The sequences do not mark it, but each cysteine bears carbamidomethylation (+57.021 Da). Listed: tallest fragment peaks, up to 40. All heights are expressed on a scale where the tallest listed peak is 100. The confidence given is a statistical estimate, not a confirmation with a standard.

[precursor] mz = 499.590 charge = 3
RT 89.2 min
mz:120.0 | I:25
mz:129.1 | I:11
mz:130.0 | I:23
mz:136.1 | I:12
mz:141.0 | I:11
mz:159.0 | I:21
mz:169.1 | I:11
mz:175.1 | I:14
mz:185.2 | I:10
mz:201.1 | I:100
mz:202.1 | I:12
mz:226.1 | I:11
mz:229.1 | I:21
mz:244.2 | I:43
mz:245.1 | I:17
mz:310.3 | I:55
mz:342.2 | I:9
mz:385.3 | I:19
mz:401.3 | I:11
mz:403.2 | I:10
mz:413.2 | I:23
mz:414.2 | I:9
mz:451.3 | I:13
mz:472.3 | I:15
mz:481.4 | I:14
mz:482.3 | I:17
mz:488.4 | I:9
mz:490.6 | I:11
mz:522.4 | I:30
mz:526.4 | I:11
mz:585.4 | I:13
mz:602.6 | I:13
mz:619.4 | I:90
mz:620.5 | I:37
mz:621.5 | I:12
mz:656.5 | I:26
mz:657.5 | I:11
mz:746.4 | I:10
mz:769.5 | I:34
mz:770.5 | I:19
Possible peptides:
- ASWTDFAVPALYR - 0.99
Mods: none | Calculated mass: 1495.7460 Da | Backbone bonds with an ion: 5 of 12 | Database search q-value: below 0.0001 | From protein: very-long-chain (3R)-3-hydroxyacyl-CoA dehydratase (TGME49_311290, A0A125YHT2) | Protein positions: 55-67 | Species: Toxoplasma gondii | Measured neutral mass: 1495.748 Da
Peaks accounted for: imm F (120.0), imm Y (136.1), b2-H2O (141.0), y1 (175.1), y5++ (310.3), y3 (451.3), b9++ (488.4), y4 (522.4), y9++ (526.4), y5 (619.4), y5 isotope (620.5)

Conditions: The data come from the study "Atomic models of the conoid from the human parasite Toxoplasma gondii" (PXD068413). Sample origin: Toxoplasma gondii. Proteolysis: trypsin. Acquisition was done on Orbitrap Eclipse. Fragment tolerance: 0.5 m/z.